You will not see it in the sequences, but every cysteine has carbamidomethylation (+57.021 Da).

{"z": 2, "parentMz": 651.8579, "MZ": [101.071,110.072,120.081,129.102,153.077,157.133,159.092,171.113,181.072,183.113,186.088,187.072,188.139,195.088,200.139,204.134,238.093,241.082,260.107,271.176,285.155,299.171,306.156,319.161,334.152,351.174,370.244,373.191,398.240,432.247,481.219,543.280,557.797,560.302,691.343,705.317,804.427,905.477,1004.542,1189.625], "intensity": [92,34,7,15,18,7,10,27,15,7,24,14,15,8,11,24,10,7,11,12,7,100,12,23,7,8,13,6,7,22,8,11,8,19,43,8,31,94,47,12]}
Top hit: LGQVTLMQLDGK (confident, 99%)
Theoretical neutral mass: 1301.7013 Da; Explained intensity: 76%; Bond coverage: 10 of 11; From protein: Exosome complex component Rrp41 (ecx1, A0A060HEZ9); Residues: 192-203; Taxon: Nitrososphaera viennensis; Precursor neutral mass: 1301.701 Da
Annotated peaks:
101.071 → immonium Q
129.102 → y1-H2O
171.113 → b2
186.088 → int GQ
204.134 → y2
260.107 → int MQ
271.176 → a3
285.155 → int GQV
299.171 → b3
319.161 → y3
370.244 → a4
373.191 → int LMQ
398.240 → b4
432.247 → y4
543.280 → y5-NH3
557.797 → y10-H2O^2+
560.302 → y5
691.343 → y6
804.427 → y7
905.477 → y8
1004.542 → y9
1189.625 → y11

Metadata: The sample analysed here came from Nitrososphaera viennensis EN76. Experimental condition: strain: EN76; material: cells; treatment: copper limitation (TETA chelator); time: 13 days; extract: TRIzol protein extract. The peptides result from digestion with trypsin. Spectrometer: Q Exactive Plus. Fragment peaks have been charge-reduced to 1+ wherever their charge could be determined.